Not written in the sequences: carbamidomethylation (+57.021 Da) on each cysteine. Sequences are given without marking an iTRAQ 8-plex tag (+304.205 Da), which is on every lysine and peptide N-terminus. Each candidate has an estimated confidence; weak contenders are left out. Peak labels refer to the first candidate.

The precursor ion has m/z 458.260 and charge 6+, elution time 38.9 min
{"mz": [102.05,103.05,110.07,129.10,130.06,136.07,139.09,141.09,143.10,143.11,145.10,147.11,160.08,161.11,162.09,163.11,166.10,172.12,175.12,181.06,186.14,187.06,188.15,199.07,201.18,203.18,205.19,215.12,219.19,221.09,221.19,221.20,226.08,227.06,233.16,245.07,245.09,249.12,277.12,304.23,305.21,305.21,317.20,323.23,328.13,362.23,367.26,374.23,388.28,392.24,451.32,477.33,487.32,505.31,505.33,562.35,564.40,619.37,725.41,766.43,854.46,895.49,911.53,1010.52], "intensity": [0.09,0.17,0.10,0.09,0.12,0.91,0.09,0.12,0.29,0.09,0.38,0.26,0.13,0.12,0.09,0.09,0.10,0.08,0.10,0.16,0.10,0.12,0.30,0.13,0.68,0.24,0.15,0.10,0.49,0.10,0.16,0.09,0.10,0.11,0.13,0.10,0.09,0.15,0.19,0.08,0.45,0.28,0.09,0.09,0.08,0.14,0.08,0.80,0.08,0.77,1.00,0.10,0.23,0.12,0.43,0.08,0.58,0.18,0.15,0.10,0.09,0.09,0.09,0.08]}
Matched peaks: 136.07 [imm. Y] | 305.21 [whole tag] | 392.24 [b1] | 451.32 [y1] | 477.33 [a2] | 487.32 [b2-H2O] | 505.33 [b2] | 564.40 [y2] | 619.37 [internal GEK] | 725.41 [b4] | 854.46 [b5]
Possible peptides:
#1 SIYGEKFEDENFILK (confidence 0.90)
Mods: only the fixed ones
Calculated monoisotopic mass: 2743.5201 Da
Intensity explained: 35%
Cleavages seen: 6 of 14
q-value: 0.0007
Taxon: Mus musculus
Residues the ladder does not order: Y3-G4, K6-I13

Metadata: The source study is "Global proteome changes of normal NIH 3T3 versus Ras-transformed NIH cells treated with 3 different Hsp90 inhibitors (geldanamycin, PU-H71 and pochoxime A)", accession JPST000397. Biological source: Mus musculus. The sample: material: cultured fibroblast cells; time: 24 h treatment; medium: DMEM with 10% fetal bovine serum; mixed in run: normal NIH-3T3 and Ras-transformed NIH-3T3 cells treated with vehicle (DMSO), geldanamycin, PU-H71 or pochoxime A. For digestion, trypsin was used. Instrument | TripleTOF 5600.